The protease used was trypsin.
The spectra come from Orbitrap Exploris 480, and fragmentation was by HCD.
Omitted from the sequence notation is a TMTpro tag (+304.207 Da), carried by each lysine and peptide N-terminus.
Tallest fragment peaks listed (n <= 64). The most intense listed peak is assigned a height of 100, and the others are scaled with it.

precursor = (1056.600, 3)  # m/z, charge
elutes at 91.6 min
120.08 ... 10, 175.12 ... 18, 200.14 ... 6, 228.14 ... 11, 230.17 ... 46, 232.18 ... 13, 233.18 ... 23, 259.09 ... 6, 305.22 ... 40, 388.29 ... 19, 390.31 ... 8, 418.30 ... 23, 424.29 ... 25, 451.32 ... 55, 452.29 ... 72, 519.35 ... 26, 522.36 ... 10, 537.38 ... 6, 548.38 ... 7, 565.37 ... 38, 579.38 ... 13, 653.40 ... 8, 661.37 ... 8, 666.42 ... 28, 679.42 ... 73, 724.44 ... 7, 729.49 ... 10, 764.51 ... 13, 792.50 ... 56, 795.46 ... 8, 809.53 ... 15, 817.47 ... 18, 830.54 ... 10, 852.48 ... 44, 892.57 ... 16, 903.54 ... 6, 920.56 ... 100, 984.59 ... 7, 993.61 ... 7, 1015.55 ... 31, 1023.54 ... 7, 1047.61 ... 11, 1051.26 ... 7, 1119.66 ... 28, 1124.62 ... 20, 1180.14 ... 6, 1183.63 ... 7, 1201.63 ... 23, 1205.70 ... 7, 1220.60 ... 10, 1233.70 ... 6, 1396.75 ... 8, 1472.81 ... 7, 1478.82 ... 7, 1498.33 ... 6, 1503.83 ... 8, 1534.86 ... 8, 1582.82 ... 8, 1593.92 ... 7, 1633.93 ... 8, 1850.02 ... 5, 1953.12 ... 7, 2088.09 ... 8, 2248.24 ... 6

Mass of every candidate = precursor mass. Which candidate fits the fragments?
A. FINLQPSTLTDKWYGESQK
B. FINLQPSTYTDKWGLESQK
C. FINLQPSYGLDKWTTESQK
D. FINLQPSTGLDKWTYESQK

Option A. Totals of matched b and y ions: 19 for A, 12 for B, 12 for C and 12 for D.

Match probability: 0.99
Annotation:
imm F: 120.08
int. IN-CO: 200.14
int. IN: 228.14
cleaved tag: 305.22
a1: 424.29
y1: 451.32
b1: 452.29
a2: 537.38
b2: 565.37
y2: 579.38
y3: 666.42
b3: 679.42
a4: 764.51
b4: 792.50
y4: 795.46
y8++: 817.47
y5: 852.48
a5: 892.57
b5-NH3: 903.54
b5: 920.56
y6: 1015.55
y14++: 1124.62
y15-NH3++: 1180.14
y7-H2O: 1183.63
y7: 1201.63
b8: 1205.70
b11: 1534.86
y8: 1633.93
y10: 1850.02
y14: 2248.24